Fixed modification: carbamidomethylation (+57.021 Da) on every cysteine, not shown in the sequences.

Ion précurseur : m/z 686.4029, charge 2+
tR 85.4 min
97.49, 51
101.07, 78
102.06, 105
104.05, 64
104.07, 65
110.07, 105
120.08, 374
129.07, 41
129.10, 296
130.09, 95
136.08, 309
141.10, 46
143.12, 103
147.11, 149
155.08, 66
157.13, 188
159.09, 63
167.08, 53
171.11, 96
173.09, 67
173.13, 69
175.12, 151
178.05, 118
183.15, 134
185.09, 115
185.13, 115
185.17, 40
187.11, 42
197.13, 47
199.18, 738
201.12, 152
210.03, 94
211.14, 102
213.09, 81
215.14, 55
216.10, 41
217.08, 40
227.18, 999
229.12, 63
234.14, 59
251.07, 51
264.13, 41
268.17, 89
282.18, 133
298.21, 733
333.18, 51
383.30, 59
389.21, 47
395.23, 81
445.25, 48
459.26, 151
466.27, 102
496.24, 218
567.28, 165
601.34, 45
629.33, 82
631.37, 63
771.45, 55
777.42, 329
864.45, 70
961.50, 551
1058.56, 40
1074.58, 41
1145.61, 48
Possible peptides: {"LIAIPSPLAYGEK": 0.99}
Mods: none
Chemical formula: C65H106N14O18
Precursor error: +7.5 ppm
Share of listed intensity explained: 68%
Bonds covered: 9 of 12
Neutral mass: 1370.791 Da
Residues whose order the peaks leave open: P7-L8, G11-E12
Marked peaks: 227.18 (b2) | 199.18 (a2) | 298.21 (b3) | 961.50 (y9) | 777.42 (y7) | 136.08 (imm. Y) | 129.10 (y1-H2O) | 496.24 (y4) | 157.13 (internal IA-CO) | 567.28 (y5) | 147.11 (y1) | 183.15 (internal IP-CO) | 282.18 (internal AIP) | 185.09 (internal PS) | 185.13 (internal IA) | 102.06 (imm. E) | 466.27 (internal PSPLA) | 211.14 (internal IP) | 130.09 (y1-NH3) | 629.33 (internal PSPLAY) | 395.23 (internal IPSP) | 864.45 (y8) | 167.08 (internal PS-H2O) | 333.18 (y3) | 1145.61 (y11) | 445.25 (internal PLAY) | 389.21 (y7(2+)) | 1074.58 (y10)

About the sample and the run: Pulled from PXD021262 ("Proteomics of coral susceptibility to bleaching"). Sample conditions: organism: Montipora capitata; material: coral tissue and skeletal matrix. Protein digestion was performed with trypsin. Run on Q Exactive, fragmented with HCD.